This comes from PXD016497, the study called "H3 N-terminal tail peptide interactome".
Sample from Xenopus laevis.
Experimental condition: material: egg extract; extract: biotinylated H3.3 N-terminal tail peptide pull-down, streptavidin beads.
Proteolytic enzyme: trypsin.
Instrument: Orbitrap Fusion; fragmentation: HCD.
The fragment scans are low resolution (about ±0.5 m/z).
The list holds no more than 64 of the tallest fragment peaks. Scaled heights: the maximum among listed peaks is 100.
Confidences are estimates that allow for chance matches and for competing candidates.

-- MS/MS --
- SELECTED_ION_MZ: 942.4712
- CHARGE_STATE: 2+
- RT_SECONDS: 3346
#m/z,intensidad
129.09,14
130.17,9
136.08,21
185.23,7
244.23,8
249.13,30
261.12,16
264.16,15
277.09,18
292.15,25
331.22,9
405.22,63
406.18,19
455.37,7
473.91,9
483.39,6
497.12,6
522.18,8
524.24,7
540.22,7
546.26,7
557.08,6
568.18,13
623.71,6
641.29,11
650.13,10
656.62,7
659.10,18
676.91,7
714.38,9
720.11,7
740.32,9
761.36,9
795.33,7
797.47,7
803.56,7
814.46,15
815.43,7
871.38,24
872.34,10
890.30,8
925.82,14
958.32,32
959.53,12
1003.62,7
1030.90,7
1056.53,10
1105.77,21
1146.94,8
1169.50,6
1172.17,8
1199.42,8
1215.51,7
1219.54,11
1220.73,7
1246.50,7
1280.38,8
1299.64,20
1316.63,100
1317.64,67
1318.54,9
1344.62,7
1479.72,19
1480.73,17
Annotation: y2 +NK (261.12), y8 (814.46), y9 +G (871.38), y10 +S (958.32), y12 +NF (1219.54), y13 +P (1316.63), y13++ (659.10), y14 +Y (1479.72), y14++ (740.32), b2 +LY (277.09), b3 +Q (405.22), b4 +Y (568.18), y1-H2O (129.09), y2-NH3 (244.23), y8-NH3 (797.47), y13-NH3 (1299.64), y15-H2O++ (795.33), b6-H2O (761.36), a2 (249.13), a4 (540.22), Y immonium (136.08), b3 isotope (406.18), y8 isotope (815.43), y9 isotope (872.34), y12 isotope (1220.73), y13 isotope (1317.64), y14 isotope (1480.73)
Top candidate: LYQYPNFSGPNSALANK (firm)
Modifications: none
Formula: C86H126N22O26
Calculated mass: 1882.9214 Da
Neutral mass: 1882.928 Da
Stretches of unproven order: L1-Y2, N6-F7, P10-A15, N16-K17